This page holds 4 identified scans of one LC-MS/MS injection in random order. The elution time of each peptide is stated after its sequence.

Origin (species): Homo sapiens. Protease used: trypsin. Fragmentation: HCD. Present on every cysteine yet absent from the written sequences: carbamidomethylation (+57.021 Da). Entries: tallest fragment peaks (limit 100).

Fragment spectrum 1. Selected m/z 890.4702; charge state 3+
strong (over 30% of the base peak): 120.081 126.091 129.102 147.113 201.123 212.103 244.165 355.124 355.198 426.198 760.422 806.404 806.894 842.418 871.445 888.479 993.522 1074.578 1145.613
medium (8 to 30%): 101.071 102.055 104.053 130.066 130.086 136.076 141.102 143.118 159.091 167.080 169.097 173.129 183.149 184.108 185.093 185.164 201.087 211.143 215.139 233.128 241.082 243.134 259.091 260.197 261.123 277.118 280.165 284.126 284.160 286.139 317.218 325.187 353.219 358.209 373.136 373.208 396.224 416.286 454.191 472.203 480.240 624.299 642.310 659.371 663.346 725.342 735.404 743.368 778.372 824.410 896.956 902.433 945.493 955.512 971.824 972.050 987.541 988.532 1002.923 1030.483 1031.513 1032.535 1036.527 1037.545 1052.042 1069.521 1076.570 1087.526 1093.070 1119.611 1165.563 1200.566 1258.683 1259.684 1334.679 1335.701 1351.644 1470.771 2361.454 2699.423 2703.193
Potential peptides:
#1 EENVK[Acetyl]TVLMNPNIASVQTNEVGLK | high, 99%
Fragment matches: y11 = 1145.613, y10 = 1074.578, y8 = 888.479, y1 = 147.113, y7 = 760.422, y1-H2O = 129.102, b7 = 842.418, b3-H2O = 355.124, y8-NH3 = 871.445, imm(K(ac)-NH3) = 126.091, y3 = 317.218, y2 = 260.197, b7-H2O = 824.410, y1-NH3 = 130.086, b4-H2O = 454.191, b6-H2O = 725.342, int. PNI = 325.187, b5 = 642.310, y14^2+ = 735.404, b3 = 373.136, y9 = 987.541, y6 = 659.371, a1 = 102.055, imm(Q) = 101.071, b8 = 955.512, y4 = 416.286, y12 = 1258.683, imm(K(ac)) = 143.118, b9-NH3 = 1069.521, b2-H2O = 241.082, b5-H2O = 624.299, imm(M) = 104.053, b4 = 472.203, int. EVG = 286.139, b2 = 259.091, int. PNIA = 396.224
tR = 175.6 min

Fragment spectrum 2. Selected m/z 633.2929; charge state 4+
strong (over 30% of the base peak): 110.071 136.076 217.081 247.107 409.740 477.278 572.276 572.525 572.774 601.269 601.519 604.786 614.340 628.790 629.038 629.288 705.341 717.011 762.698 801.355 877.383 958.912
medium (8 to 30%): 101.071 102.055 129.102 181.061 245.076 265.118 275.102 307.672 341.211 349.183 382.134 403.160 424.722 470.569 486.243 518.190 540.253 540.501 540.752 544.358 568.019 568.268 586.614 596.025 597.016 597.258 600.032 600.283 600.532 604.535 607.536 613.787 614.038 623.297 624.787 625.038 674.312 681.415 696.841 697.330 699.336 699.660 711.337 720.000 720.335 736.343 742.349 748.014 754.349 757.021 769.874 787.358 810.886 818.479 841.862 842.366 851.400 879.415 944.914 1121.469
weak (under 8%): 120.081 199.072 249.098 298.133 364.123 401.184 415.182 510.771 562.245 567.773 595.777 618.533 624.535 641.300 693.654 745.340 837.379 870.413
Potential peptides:
#1 DEHGRAYYEFREEAYHSRSK | high, 99%
Fragment matches: imm(H) = 110.071, prec-NH3^4+ = 629.038, y18^4+ M+1 = 572.525, prec-NH3^4+ M+1 = 629.288, imm(Y) = 136.076, y18^4+ M+2 = 572.774, y18^4+ = 572.276, y18^3+ = 762.698, y4 = 477.278, prec-H2O^4+ = 628.790, y17^3+ = 717.011, y19^4+ M+1 = 604.786, y5 = 614.340, a2 = 217.081, b14^2+ = 877.383, b15^2+ = 958.912, y19^4+ = 604.535, y5^2+ = 307.672, y11^3+ = 470.569, y1-H2O = 129.102, b13^2+ M+1 = 842.366, y13^2+ = 851.400, b13^2+ = 841.862, y10-NH3^2+ = 623.297, imm(E) = 102.055, y11-NH3^2+ = 696.841, y7^2+ = 424.722, b9 = 1121.469, b3 = 382.134, b2 = 245.076, y12^2+ = 769.874, imm(F) = 120.081, b7^2+ = 415.182, b5^2+ = 298.133, b3-H2O = 364.123
tR = 21.6 min

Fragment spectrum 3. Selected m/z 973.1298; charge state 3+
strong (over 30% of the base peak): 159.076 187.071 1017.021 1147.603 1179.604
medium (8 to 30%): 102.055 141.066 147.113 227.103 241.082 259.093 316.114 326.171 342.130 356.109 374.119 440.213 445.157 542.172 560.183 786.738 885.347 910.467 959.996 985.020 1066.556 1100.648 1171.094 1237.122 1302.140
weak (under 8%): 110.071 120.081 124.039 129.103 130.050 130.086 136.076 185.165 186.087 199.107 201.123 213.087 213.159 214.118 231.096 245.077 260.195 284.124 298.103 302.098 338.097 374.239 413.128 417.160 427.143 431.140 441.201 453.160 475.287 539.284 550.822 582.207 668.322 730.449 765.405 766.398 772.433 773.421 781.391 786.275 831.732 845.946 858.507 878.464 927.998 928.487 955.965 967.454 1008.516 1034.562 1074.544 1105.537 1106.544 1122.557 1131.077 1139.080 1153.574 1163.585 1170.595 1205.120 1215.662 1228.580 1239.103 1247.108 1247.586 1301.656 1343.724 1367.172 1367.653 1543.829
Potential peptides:
#1 GEEEDPEVNVEM[Oxidation]SLQDEIQRVTNIK | high, 99%
Fragment matches: y20^2+ = 1179.604, b2 = 187.071, y17^2+ = 1017.021, a2 = 159.076, y20-CH4SO^2+ = 1147.603, b3 = 316.114, int. EE-H2O = 241.082, int. EED-H2O = 356.109, int. PE = 227.103, int. EED = 374.119, int. EE = 259.093, y15^2+ = 910.467, y18^2+ = 1066.556, b5 = 560.183, y21^2+ = 1237.122, imm(E) = 102.055, int. PEV = 326.171, y17-CH4SO^2+ = 985.020, y16^2+ = 959.996, int. EDP = 342.130, b5-H2O = 542.172, y20-NH3^2+ = 1171.094, y9 = 1100.648, y1 = 147.113, b8 = 885.347, int. PEVN = 440.213, b4 = 445.157, int. PE-CO = 199.107, y4 = 475.287, y19^2+ = 1131.077, y18-CH4SO^2+ = 1034.562, y3 = 374.239, y14^2+ = 845.946, int. DP = 213.087, y22^2+ = 1301.656, b3-H2O = 298.103, y1-NH3 = 130.086, y15-CH4SO^2+ = 878.464, b7 = 786.275, y1-H2O = 129.103, b4-H2O = 427.143, y17-NH3^2+ = 1008.516, int. PEVNV = 539.284, y10 = 1215.662, y21-CH4SO^2+ = 1205.120, int. VN = 214.118, y13^2+ = 772.433, y2 = 260.195, y16-CH4SO^2+ = 927.998, int. DPEV = 441.201, int. ED = 245.077, a4 = 417.160, y20-H2O^2+ = 1170.595, y11 = 1343.724, int. EE-CO = 231.096, y9^2+ = 550.822, y6 = 730.449, int. PEVNVE = 668.322, y13 = 1543.829, prec-NH3^3+ = 967.454, y7 = 858.507, int. SL = 201.123, y19-NH3^2+ = 1122.557
tR = 207.9 min

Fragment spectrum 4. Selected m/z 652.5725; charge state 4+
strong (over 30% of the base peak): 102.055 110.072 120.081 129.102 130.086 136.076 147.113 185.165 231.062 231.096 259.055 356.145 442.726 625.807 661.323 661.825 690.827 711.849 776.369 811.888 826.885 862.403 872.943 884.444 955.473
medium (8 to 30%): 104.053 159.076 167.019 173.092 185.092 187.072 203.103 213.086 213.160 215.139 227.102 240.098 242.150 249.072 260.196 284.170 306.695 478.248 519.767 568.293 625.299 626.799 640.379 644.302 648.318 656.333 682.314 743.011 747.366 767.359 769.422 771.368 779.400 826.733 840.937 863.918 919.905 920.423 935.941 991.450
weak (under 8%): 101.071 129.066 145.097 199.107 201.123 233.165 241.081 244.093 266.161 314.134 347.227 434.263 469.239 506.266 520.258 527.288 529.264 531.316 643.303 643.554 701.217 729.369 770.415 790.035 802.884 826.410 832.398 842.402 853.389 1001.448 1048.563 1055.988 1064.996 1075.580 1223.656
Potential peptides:
#1 LQRELEDATETADAMN[Deamidated]REVSSLK | high, 99%
Fragment matches: y13^2+ = 711.849, imm(E) = 102.055, y14^2+ = 776.369, b7 = 884.444, y11^2+ = 625.807, y1 = 147.113, y15^2+ = 826.885, y1-H2O = 129.102, y1-NH3 = 130.086, b7^2+ = 442.726, y16^2+ = 862.403, b8 = 955.473, y12^2+ M+1 = 661.825, y12^2+ = 661.323, y10^2+ = 568.293, b6 = 769.422, y2 = 260.196, y14-H2O^2+ = 767.359, b5 = 640.379, b2 = 242.150, imm(M) = 104.053, b8^2+ = 478.248, prec-NH3^4+ = 648.318, b9-H2O^2+ = 519.767, imm(Q) = 101.071, y4 = 434.263, b8-H2O^2+ = 469.239, b4 = 527.288, b9-NH3^2+ = 520.258, y3 = 347.227
tR = 136.1 min